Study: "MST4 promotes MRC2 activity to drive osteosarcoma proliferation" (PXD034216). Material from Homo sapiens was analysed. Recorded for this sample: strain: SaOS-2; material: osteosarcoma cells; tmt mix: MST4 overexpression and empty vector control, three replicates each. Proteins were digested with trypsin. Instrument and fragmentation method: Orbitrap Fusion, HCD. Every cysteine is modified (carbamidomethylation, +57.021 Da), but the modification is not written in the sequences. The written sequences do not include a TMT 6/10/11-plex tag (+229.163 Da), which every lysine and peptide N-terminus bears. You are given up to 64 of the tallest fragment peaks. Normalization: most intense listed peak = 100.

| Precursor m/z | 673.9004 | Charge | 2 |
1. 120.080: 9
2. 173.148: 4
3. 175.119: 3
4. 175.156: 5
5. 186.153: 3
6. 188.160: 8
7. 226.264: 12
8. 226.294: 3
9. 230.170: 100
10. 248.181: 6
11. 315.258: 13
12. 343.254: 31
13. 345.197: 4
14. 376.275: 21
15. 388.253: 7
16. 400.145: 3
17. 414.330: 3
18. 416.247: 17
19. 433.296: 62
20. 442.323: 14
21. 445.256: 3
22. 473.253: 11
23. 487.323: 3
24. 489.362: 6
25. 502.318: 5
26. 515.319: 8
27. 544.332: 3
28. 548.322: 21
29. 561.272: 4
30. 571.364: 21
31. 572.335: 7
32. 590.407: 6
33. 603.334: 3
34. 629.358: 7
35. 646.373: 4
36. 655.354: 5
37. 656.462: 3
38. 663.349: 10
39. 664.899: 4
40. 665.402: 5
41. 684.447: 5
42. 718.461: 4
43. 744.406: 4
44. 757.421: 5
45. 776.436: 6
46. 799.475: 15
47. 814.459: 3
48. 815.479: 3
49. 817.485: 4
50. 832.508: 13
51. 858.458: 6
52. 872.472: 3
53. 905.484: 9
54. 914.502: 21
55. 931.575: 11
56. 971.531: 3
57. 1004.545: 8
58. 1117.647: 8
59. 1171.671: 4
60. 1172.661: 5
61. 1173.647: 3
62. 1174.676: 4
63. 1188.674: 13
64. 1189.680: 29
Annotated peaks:
  230.170 whole tag
  433.296 y2
  343.254 b1
  548.322 y3
  914.502 b5
  376.275 y1
  799.475 b4
  315.258 a1
  1004.545 y6
  665.402 parent-18^2 13C
  664.899 parent-18^2
  971.531 b6
Peptide candidates:
- IYHRDGK (prob. 0.70)
Measured neutral mass: 1345.786 Da